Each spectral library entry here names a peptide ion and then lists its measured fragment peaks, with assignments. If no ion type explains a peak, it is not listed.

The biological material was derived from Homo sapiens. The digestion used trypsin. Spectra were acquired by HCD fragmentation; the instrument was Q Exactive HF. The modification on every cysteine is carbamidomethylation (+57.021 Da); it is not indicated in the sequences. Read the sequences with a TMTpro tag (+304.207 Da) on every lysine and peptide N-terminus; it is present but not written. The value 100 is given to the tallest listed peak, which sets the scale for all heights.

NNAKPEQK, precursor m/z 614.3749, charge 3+
305.215 36 intact tag
419.259 17 b(1)
451.320 31 y(1)
518.824 31 b(4)++
533.300 14 b(2)
579.379 18 y(2)
604.337 17 b(3)
608.695 12 precursor-NH3+++
805.475 100 y(4)
1036.640 10 b(4)
Probability correct: 99%

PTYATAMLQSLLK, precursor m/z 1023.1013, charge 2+
305.214 46 intact tag
451.320 100 y(1)
475.319 10 a(2)
503.316 30 b(2)
564.405 56 y(2)
648.365 12 b(3)-H2O
666.382 46 b(3)
677.487 15 y(3)
737.415 53 b(4)
764.519 35 y(4)
838.463 33 b(5)
875.552 10 y(5)-NH3
892.579 16 y(5)
909.500 50 b(6)
1005.662 17 y(6)
1040.541 65 b(7)
1136.705 14 y(7)
1153.625 36 b(8)
1207.741 13 y(8)
1281.677 18 b(9)
1308.794 15 y(9)
1368.712 12 b(10)
1463.787 11 b(11)-H2O
1594.886 10 b(12)
Probability correct: 99%

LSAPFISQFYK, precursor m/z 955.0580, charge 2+
217.134 7 internal-PF-CO
245.129 12 internal-PF
305.215 42 intact tag
390.304 39 a(1)
418.299 91 b(1)
451.320 77 y(1)
487.321 10 b(2)-H2O
505.331 81 b(2)
548.373 36 a(3)
558.358 24 b(3)-H2O
576.368 100 b(3)
614.384 54 y(2)
761.453 40 y(3)
792.496 12 a(5)
820.491 45 b(5)
872.488 6 y(4)-NH3
889.512 17 y(4)
905.580 9 a(6)
933.575 30 b(6)
946.549 7 precursor-NH3++
976.544 51 y(5)
1020.607 12 b(7)
1089.629 15 y(6)
1130.653 7 b(8)-H2O
1148.665 13 b(8)
1295.734 11 b(9)
1333.750 48 y(8)
1404.785 8 y(9)
1491.818 13 y(10)
Probability correct: 99%

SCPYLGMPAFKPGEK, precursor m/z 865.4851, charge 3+
136.076 5 Imm-Y
305.215 22 intact tag
392.247 16 b(1)
451.320 16 y(1)
524.282 9 a(2)
552.278 32 b(2)
583.874 6 y(5)++
637.387 6 y(3)
657.408 5 y(6)++
734.438 100 y(4)
741.454 17 y(8)++
748.469 16 internal-PAFK
784.400 8 a(4)
812.395 19 b(4)
897.481 6 a(5)
925.480 18 b(5)
931.005 12 b(11)++
982.501 30 b(6)
1085.547 8 a(7)
1113.542 30 b(7)
1166.740 7 y(5)
1281.625 4 b(9)
1481.900 15 y(8)
Probability correct: 99%

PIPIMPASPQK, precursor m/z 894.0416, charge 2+
183.149 3 internal-IP-CO
211.144 7 internal-IP
305.214 25 intact tag
342.185 3 internal-PIM
374.272 6 a(1)
402.267 3 b(1)
451.320 30 y(1)
487.357 62 a(2)
515.352 100 b(2)
579.379 4 y(2)
612.405 4 b(3)
676.432 68 y(3)
697.494 14 a(4)
725.489 33 b(4)
763.464 24 y(4)
828.535 5 a(5)
834.502 4 y(5)
856.530 24 b(5)
913.544 3 y(6)-H2O
931.554 58 y(6)
1024.620 3 b(7)
1062.595 19 y(7)
1111.658 4 b(8)
1272.732 28 y(9)
Probability correct: 99%

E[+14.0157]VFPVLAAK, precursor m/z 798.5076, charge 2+
305.215 43 intact tag
310.213 9 internal-PVL
420.278 21 a(1)
448.273 100 b(1)
451.320 54 y(1)
519.347 18 a(2)
522.358 42 y(2)
547.342 92 b(2)
593.395 39 y(3)
666.415 21 a(3)
694.411 94 b(3)
706.480 34 y(4)
890.533 28 b(5)
902.605 65 y(6)
1003.618 18 b(6)
1049.669 22 y(7)
1074.657 12 b(7)
Probability correct: 90%